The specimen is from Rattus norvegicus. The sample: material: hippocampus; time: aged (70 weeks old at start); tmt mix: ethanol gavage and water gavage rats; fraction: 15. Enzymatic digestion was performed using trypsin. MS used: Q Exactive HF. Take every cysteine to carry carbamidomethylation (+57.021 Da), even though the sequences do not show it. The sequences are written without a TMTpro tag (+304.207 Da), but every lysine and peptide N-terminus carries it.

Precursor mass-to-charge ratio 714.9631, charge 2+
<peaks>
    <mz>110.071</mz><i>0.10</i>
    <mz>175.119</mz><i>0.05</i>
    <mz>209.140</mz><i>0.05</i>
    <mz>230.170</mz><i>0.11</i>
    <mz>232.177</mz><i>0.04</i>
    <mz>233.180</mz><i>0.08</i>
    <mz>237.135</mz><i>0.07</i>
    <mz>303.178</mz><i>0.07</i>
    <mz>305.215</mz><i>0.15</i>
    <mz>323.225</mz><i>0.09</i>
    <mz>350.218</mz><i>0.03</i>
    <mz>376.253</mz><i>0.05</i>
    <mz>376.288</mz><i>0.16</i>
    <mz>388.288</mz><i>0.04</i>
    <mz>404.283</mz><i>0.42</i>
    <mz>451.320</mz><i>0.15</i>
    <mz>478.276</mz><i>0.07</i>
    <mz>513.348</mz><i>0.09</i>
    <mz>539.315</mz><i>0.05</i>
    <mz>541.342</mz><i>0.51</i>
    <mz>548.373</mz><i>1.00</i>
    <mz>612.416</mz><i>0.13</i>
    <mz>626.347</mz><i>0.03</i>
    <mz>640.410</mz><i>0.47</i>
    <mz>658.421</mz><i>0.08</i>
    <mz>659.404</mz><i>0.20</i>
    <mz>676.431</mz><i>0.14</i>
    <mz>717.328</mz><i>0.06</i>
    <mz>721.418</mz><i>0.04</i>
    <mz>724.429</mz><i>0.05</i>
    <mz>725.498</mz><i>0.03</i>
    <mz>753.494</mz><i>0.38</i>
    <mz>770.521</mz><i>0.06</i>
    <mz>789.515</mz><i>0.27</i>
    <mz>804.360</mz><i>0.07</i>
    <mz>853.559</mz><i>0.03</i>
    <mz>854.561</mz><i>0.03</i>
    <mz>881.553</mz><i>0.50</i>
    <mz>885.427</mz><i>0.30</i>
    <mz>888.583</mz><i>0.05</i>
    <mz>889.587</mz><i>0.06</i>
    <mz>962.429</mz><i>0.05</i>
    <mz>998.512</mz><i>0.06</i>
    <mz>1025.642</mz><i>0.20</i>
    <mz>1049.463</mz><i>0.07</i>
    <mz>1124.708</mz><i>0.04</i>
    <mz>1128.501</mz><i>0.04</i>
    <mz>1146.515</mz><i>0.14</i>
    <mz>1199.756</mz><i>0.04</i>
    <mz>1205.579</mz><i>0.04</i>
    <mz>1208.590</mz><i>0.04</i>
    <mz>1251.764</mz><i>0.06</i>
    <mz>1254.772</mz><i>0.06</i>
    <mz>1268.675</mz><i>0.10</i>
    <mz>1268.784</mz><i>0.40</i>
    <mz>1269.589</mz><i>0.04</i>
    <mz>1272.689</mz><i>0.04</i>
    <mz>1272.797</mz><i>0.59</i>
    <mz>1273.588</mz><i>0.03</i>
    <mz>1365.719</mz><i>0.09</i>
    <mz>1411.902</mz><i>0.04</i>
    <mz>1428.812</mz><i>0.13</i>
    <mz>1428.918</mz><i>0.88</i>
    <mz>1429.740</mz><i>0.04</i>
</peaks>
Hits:
1. VHVIQPK [0.99]
Modified residues: only the fixed ones | Monoisotopic mass: 1427.9110 Da | Precursor mass error: +0.5 ppm | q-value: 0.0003 | Protein: C-Jun-amino-terminal kinase-interacting protein 3 (Mapk8ip3, E9PSK7) | Measured neutral mass: 1427.912 Da
Fragment annotation: 110.071 Imm-H; 209.140 int HV-CO; 237.135 int HV; 305.215 whole tag; 350.218 int HVI; 376.288 a1; 404.283 b1; 451.320 y1; 478.276 int HVIQ; 513.348 a2; 541.342 b2; 548.373 y2; 612.416 a3; 640.410 b3; 658.421 y3-H2O; 659.404 y3-NH3; 676.431 y3; 725.498 a4; 753.494 b4; 789.515 y4; 853.559 a5; 854.561 a5 13C; 881.553 b5; 888.583 y5; 1025.642 y6; 1428.918 precursor